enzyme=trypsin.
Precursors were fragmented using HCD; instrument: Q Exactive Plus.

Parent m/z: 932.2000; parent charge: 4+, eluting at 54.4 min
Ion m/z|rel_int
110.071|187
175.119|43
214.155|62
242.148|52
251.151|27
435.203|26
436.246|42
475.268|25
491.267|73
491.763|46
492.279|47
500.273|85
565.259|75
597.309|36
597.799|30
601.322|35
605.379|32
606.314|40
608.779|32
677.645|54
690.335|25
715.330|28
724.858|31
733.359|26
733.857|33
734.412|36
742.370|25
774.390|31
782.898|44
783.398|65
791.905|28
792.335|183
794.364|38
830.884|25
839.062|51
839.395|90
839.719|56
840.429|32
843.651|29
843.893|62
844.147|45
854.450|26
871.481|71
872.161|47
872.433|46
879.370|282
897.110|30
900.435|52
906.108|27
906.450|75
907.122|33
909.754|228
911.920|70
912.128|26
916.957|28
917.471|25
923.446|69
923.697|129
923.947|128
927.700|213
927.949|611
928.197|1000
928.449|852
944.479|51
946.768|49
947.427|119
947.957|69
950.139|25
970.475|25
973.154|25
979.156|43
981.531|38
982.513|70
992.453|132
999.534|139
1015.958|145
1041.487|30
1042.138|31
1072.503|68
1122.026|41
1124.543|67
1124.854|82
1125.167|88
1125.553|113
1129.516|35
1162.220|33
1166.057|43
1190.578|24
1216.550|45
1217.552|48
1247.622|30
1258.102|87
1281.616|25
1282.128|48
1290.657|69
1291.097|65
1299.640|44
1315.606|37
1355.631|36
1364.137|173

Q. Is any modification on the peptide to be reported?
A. Yes, namely deamidation on N10.

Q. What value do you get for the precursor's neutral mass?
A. Taking the proton mass 1.00728 off the m/z and then multiplying by 4 gives 3724.771 Da.

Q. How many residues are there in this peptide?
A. 33 residues long.

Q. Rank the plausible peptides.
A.
1. QLIHIEHQPN(+0.98)GGASVIHAYSNELSHLSPMEMER (confidence 98%)

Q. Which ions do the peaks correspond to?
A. 175.119 -> y1; 435.203 -> y3; 792.335 -> y6; 879.370 -> y7; 992.453 -> y8; 1129.516 -> y9; 565.259 -> y9++; 1216.550 -> y10; 608.779 -> y10++; 911.920 -> y15++; 947.427 -> y16++; 1015.958 -> y17++; 677.645 -> y17+++; 1072.503 -> y18++; 715.330 -> y18+++; 1122.026 -> y19++; 1258.102 -> y23++; 839.062 -> y23+++; 1315.606 -> y24++; 1364.137 -> y25++; 909.754 -> y25+++; 1124.543 -> y30+++; 843.651 -> y30++++; 1162.220 -> y31+++; 242.148 -> b2; 605.379 -> b5; 734.412 -> b6; 871.481 -> b7; 436.246 -> b7++; 999.534 -> b8; 500.273 -> b8++; 606.314 -> b10++; 742.370 -> b14++; 791.905 -> b15++; 912.128 -> b25+++; 1355.631 -> y25-NH3++; 475.268 -> b4-NH3; 854.450 -> b7-NH3; 981.531 -> b8-H2O; 982.513 -> b8-NH3; 491.267 -> b8-H2O++; 491.763 -> b8-NH3++; 597.309 -> b10-H2O++; 597.799 -> b10-NH3++; 690.335 -> b13-NH3++; 733.359 -> b14-H2O++; 733.857 -> b14-NH3++; 782.898 -> b15-H2O++; 783.398 -> b15-NH3++; 1125.553 -> b21-H2O++; 1190.578 -> b22-NH3++; 214.155 -> a2; 927.700 -> precursor-H2O++++; 927.949 -> precursor-NH3++++; 251.151 -> internal IH; 110.071 -> Imm-H; 839.395 -> y23+++ M+1; 928.197 -> precursor-NH3++++ M+1; 928.449 -> precursor-NH3++++ M+2; 1217.552 -> y10 M+1